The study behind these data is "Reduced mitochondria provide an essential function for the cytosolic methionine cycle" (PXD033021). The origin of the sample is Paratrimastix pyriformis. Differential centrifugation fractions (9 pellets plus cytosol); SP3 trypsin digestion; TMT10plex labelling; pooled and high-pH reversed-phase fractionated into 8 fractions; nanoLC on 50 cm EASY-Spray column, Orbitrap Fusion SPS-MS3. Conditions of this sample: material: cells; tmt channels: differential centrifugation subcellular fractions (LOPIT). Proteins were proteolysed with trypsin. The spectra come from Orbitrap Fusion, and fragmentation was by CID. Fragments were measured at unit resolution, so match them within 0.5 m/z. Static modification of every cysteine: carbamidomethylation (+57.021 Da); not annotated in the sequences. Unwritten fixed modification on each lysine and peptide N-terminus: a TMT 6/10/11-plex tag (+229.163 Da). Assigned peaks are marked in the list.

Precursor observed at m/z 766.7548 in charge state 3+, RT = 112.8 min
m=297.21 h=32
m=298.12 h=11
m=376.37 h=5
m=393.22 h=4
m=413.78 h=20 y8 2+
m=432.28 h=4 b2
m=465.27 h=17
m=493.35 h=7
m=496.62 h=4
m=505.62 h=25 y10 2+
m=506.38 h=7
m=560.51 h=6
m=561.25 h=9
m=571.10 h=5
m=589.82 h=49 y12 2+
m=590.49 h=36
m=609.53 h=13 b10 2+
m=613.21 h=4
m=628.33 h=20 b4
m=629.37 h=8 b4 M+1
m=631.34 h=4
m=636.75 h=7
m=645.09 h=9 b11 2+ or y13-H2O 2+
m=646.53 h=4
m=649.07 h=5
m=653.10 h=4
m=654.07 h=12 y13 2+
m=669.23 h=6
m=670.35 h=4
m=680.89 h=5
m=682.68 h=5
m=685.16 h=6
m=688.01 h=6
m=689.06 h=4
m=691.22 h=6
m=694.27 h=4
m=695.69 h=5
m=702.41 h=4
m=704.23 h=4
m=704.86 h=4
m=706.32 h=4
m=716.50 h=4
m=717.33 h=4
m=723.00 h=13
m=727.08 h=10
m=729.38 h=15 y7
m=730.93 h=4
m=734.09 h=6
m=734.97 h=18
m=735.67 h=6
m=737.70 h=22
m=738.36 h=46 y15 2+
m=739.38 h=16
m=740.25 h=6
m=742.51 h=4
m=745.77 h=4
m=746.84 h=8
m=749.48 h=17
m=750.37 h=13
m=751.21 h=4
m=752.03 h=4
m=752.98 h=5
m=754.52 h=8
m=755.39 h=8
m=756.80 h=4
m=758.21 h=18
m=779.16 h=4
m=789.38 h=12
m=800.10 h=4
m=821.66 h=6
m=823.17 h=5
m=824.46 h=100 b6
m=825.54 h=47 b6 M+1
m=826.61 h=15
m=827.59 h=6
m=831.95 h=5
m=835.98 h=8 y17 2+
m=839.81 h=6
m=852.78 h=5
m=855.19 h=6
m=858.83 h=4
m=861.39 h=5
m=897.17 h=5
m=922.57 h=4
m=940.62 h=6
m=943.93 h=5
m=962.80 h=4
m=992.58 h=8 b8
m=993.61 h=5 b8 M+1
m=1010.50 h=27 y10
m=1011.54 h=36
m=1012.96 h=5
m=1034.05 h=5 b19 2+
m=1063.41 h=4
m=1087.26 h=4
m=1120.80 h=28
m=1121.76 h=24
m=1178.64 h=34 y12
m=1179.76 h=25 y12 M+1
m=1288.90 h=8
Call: AMPVPVPAQPAPSPPGTLEGR
Certainty: probable
Next best: nothing close
Molecular formula: C100[13C]4H169N26[15N]O29S; Bond coverage: 10 of 20; Source protein: Uncharacterized protein (PAPYR_1332, A0ABQ8UWM3)